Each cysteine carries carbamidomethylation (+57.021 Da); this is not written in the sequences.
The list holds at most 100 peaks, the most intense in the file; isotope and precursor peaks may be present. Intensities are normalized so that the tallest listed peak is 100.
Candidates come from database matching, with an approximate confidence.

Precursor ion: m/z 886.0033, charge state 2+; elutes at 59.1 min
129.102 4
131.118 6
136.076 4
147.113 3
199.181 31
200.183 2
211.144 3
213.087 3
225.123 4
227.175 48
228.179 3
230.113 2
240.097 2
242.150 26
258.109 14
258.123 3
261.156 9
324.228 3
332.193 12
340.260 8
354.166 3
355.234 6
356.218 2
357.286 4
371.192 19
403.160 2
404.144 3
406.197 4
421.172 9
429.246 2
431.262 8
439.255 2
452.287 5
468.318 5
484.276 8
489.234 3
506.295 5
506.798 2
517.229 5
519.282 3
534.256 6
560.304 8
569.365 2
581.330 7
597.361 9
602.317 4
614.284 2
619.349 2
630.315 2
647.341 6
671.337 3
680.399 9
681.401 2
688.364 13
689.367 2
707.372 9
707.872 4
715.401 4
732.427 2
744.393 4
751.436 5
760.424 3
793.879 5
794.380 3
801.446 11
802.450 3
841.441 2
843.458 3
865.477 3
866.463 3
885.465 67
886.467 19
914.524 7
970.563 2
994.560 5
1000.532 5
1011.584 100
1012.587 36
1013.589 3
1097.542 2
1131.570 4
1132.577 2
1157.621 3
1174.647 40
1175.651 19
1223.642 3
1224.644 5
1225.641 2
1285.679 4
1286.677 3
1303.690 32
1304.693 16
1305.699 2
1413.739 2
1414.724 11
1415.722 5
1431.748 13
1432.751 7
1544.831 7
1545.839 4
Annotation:
1011.584 → y9
227.175 → b2
1174.647 → y10
1012.587 → y9 iso1
1303.690 → y11
199.181 → a2
242.150 → internal LQ
1175.651 → y10 iso1
371.192 → internal LQE
1304.693 → y11 iso1
258.109 → internal QE
688.364 → y6
1431.748 → y12
332.193 → y3
801.446 → y7
1414.724 → y12-NH3
597.361 → b5
707.372 → y12-H2O^2
680.399 → internal PLLQEV
261.156 → y2
421.172 → internal QEY
340.260 → b3
560.304 → y5
484.276 → internal LLQE
431.262 → y4
1544.831 → y13
1432.751 → y12 iso1
581.330 → internal PLLQE
914.524 → y8
355.234 → internal LLQ
534.256 → internal LQEY
1415.722 → y12-NH3 iso1
506.295 → y9^2
994.560 → y9-NH3
452.287 → internal PLLQ
468.318 → b4
707.872 → y12-H2O^2 iso1
136.076 → imm Y
1285.679 → y11-H2O
129.102 → y1-H2O
1545.839 → y13 iso1
147.113 → y1
1013.589 → y9 iso2
671.337 → y6-NH3
1286.677 → y11-H2O iso1
228.179 → b2 iso1
1157.621 → y10-NH3
760.424 → b6
211.144 → internal PL
324.228 → internal PLL
802.450 → y7 iso1
1305.699 → y11 iso2
569.365 → a5
240.097 → internal QE-H2O
732.427 → a6
681.401 → internal PLLQEV iso1
230.113 → internal QE-CO
506.798 → y9^2 iso1
689.367 → y6 iso1
1413.739 → y12-H2O
970.563 → b8
200.183 → a2 iso1
403.160 → internal QEY-H2O
Peptide: LLLQEYPLLQEVANK [near certain]
Calculated monoisotopic mass: 1769.9927 Da
Matched intensity: 76%
Cleavages seen: 13 of 14
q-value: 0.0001
Source protein: Low-affinity Na(+)/H(+) antiporter NhaS1 (nhaS1, P73863)
Location: 470-484
Organism: Synechocystis sp.
Measured neutral mass: 1769.992 Da
Stretches of unproven order: none

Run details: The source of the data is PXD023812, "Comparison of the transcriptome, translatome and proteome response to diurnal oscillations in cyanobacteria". Biological source: Synechocystis sp. PCC 6803 substr. GT-I. Bead-beating lysis in 8 M urea/TEAB, DTT/CAA reduction-alkylation, Lys-C then trypsin digestion, C18 Sep-Pak cleanup; nanoLC on 50 cm C18 column, 90 min gradient, Q Exactive HF data-dependent Top 8 acquisition. Proteins were cut into peptides with trypsin. Spectra were recorded on Q Exactive HF using HCD fragmentation.